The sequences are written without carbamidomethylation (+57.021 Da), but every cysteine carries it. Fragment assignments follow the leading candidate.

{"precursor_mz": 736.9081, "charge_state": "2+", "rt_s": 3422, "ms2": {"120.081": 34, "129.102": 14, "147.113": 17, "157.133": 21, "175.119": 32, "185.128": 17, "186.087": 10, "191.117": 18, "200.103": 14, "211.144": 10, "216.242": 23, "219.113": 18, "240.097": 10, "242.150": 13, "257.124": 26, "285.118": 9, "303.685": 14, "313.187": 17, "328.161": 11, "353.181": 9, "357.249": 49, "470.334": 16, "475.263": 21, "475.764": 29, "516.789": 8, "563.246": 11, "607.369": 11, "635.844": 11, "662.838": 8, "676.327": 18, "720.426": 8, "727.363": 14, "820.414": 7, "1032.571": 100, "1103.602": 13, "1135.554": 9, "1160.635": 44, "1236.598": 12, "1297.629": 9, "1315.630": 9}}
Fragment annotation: y_1 (147.113); y_3 (357.249); y_4 (470.334); y_6 (720.426); y_9 (1032.571); y_9 2+ (516.789); y_10 (1103.602); y_11 (1160.635); b_2 (185.128); b_3 (313.187); y_1-H2O (129.102); y_12-H2O 2+ (635.844); b_4-NH3 (353.181); a_2 (157.133); internal-QG (186.087); internal-AQ (200.103); internal-LP (211.144); internal-AQG (257.124); internal-AQGA (328.161); internal-PTNSY (563.246); internal-PTNSYL (676.327)
Call: LAQGAPTNSYLPLK [confident, 99%]
PTMs: none | Formula: C67H109N17O20 | Theoretical neutral mass: 1471.8035 Da | Precursor mass error: -1.2 ppm | Share of listed intensity explained: 60% | Bonds covered: 8 of 13 | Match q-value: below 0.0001 | Organism: Streptococcus mutans | Stretches of unproven order: L1-A2, P6-N8, S9-Y10, P12-L13

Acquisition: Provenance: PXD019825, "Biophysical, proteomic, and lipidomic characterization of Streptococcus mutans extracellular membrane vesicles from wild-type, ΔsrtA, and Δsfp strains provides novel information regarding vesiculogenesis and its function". Derived from Streptococcus mutans serotype C. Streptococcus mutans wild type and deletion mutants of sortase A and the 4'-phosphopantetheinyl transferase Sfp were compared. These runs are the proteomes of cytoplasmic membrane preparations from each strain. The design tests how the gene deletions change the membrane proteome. The sample: material: cytoplasmic membrane; medium: Terleckyj defined medium; genotype: wild type. Protease used: trypsin. Instrument for these spectra: Q Exactive HF.